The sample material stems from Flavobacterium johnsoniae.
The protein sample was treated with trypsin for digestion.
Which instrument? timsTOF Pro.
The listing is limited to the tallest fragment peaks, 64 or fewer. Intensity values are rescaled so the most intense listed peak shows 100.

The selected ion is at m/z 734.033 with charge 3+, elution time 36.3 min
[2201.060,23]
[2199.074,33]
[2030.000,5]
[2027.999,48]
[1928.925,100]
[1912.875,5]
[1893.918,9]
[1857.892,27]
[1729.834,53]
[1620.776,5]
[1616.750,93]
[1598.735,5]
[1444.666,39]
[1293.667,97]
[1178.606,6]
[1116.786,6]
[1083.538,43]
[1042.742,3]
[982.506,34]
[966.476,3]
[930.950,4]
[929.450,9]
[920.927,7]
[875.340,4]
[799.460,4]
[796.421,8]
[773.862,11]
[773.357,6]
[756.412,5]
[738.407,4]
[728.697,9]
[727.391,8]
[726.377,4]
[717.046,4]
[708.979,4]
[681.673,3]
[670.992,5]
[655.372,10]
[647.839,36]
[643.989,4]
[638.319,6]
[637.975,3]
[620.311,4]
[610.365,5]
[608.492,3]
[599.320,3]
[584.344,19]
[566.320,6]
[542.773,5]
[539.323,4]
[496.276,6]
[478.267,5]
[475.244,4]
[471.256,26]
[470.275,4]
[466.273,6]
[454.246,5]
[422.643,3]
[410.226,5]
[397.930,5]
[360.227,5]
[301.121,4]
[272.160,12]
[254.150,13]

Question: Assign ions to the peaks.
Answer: b3-H2O at 254.15, b3 at 272.16, b5 at 471.26, y3 at 475.24, b6 at 584.34, b7 at 655.37, b8-H2O at 738.41, y13++ at 773.36, y13++ isotope at 773.86, y6 at 796.42, y16-NH3++ at 920.93, y16++ at 929.45, y9 at 1083.54, y10-H2O at 1178.61, y11 at 1293.67, y12 at 1444.67, y14-H2O at 1598.74, y14 at 1616.75, y15 at 1729.83, y16 at 1857.89, y17 at 1928.93, y18 at 2028.00

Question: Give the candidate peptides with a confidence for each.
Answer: ATVAQIATC(triox)PITGEAHLYHR, probability 90%

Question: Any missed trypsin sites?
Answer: None present.

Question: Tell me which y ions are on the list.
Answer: y3, y6, y9, y11, y12, y13, y14, y15, y16, y17 and y18.

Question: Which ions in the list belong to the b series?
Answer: b3, b5, b6 and b7.